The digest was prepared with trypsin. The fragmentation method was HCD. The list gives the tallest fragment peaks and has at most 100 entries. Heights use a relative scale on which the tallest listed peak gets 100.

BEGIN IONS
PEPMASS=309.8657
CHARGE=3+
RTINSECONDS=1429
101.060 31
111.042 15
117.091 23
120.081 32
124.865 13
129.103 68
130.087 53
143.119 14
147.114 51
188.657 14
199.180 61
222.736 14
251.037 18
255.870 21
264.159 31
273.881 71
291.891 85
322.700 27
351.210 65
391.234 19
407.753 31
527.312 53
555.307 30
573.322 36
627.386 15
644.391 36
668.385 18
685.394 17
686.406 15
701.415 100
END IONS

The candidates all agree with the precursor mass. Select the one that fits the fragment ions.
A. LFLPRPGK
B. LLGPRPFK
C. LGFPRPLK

B - LLGPRPFK. Matched b and y ions: 4 for A, 7 for B and 4 for C.

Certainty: confident, 99%
Peak labels:
ion	m/z
y6+	701.42
y1-H2O+	129.10
y6++	351.21
a2+	199.18
y1-NH3+	130.09
y1+	147.11
y5+	644.39
F immonium	120.08
y7++	407.75
y5++	322.70
y3+	391.23